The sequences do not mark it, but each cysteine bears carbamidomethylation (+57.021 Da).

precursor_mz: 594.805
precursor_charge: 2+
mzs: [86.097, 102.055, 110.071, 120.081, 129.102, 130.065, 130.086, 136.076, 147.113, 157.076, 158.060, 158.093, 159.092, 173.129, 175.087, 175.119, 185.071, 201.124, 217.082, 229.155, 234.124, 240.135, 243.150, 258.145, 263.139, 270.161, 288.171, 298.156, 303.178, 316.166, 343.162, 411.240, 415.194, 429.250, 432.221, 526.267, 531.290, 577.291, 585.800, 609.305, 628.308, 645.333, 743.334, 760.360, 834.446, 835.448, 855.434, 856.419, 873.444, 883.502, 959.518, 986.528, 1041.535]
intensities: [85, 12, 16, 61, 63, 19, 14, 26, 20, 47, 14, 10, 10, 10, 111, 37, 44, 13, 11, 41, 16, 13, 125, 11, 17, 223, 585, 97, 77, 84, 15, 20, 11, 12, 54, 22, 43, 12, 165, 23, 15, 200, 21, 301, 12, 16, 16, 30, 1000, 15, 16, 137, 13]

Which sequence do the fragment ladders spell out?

Neutral precursor mass: 1187.595 Da, from m/z 594.805 at charge 2+.

Stepping through the y ions from the C-terminus, beginning from water plus a proton (19.018):
y1 175.119: +156.101 = R
y? 303.178: +128.059 = a gap that could be Q, or A + G
y? 432.221: +129.043 = E
y? 531.290: +99.069 = V
y? 645.333: +114.043 = N
y? 760.360: +115.027 = D
y? 873.444: +113.084 = L/I
y? 986.528: +113.084 = L/I
What is left from the last y ion to MH+: 202.07 = a gap that could be A + M, or D + S

Here is the b series, read from the N-terminus and starting from a proton (1.007):
b? 316.166: +315.159 = a gap, left open
b? 429.250: +113.084 = L/I

What the steps support is [202.07 Da]LLDNVE[128.059 Da]R; they leave the rest open. Leu and Ile weigh the same, so both are written L.

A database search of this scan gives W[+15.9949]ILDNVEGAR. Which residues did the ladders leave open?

202.07: W[+15.9949], 202.074 by calculation
128.059: GA, 128.059 by calculation
Calculated mass 1187.593 Da; observed 1187.595 Da.

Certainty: near certain, 99%
Fragment ions:
86.097,immonium L/I
102.055,immonium E
158.093,y1-17
159.092,immonium W
175.087,a1
175.119,y1
288.171,a2
298.156,b2-18
303.178,y3
316.166,b2
343.162,int LDN
411.240,b3-18
415.194,y4-17
429.250,b3
432.221,y4
526.267,b4-18
531.290,y5
585.800,p-18^2
628.308,y6-17
645.333,y6
743.334,y7-17
760.360,y7
855.434,y8-18
856.419,y8-17
873.444,y8
986.528,y9